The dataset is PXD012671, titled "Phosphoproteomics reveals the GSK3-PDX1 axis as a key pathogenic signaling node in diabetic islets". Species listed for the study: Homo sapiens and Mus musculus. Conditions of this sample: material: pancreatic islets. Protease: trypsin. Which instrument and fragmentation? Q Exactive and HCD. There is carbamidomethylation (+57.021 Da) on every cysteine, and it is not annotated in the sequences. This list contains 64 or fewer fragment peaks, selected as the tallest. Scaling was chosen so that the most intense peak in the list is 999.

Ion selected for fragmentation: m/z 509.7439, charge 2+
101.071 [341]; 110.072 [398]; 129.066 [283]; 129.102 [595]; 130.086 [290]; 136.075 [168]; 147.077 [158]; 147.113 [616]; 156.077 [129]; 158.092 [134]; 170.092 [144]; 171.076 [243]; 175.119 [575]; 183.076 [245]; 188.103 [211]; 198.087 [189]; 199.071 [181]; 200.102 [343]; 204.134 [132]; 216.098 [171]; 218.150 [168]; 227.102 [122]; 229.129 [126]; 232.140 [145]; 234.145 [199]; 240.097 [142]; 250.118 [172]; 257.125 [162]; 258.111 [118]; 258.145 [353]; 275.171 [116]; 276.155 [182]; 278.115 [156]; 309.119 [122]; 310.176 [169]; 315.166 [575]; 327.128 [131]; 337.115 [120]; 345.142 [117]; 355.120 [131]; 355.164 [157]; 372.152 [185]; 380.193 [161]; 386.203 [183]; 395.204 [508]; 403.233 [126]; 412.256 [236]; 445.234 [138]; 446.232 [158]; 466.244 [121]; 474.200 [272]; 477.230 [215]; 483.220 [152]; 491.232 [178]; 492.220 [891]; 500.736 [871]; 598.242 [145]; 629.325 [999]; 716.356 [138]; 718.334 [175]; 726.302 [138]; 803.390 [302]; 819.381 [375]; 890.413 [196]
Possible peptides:
1) QSSSPEQQK (confident)
Mods: none
Molecular formula: C40H67N13O18
Precursor error: +0.5 ppm
Bond coverage: 7 of 8
Source protein: [F-actin]-monooxygenase MICAL1 (MICAL1, Q8TDZ2)
Species: Homo sapiens
Neutral mass: 1017.473 Da
Assigned peaks:
629.33: y5
500.74: parent-H2O²⁺
147.11: y1
129.10: y1-H2O
315.17: y5²⁺
258.15: y2-NH3
101.07: a1
803.39: y7
130.09: y1-NH3
188.10: a2
890.41: y8
198.09: b2-H2O
372.15: b4-H2O
386.20: y3-NH3
199.07: b2-NH3
216.10: b2
355.16: internal PEQ
483.22: internal PEQQ
598.24: b6-H2O
726.30: b7-H2O
716.36: y6
403.23: y3
275.17: y2